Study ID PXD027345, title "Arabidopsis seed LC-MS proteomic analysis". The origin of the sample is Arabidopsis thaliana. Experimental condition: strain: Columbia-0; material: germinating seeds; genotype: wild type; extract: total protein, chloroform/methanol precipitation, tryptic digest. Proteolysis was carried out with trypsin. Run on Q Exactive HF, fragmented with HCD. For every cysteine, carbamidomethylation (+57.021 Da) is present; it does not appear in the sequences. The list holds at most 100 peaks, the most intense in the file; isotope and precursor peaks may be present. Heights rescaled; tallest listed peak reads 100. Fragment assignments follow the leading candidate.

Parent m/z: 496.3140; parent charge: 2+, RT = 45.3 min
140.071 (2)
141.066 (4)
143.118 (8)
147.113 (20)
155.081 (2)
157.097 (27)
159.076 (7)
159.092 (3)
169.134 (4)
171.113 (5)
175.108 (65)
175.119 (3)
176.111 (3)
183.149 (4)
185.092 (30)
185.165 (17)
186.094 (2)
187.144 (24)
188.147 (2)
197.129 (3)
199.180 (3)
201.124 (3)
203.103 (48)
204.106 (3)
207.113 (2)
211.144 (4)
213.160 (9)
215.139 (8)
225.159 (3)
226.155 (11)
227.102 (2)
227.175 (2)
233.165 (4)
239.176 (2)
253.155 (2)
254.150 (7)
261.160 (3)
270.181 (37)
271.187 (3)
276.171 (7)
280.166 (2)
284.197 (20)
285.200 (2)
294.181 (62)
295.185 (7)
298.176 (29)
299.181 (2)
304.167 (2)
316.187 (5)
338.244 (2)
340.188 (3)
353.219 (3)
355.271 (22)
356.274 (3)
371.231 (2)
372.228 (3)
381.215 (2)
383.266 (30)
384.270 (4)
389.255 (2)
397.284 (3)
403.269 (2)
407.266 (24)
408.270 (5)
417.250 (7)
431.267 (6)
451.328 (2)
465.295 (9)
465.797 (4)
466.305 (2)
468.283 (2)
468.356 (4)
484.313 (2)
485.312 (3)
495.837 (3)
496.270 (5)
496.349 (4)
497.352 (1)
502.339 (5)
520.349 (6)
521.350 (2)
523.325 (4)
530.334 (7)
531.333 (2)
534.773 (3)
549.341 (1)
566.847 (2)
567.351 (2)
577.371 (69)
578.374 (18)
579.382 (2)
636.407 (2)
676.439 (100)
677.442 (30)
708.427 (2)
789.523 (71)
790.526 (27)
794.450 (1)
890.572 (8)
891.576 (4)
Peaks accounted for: 298.18 (y5++), 284.20 (b3), 147.11 (y1), 143.12 (a2), 171.11 (b2), 397.28 (b4), 466.31 (b5-H2O), 285.20 (b3 M+1), 484.31 (b5), 708.43 (y6)
Assignment: GLIISFTLK (moderate, 75%); GLIISTFLK (very weak, 15%)
These differ by one swap of neighbours.
Neutral mass: 990.613 Da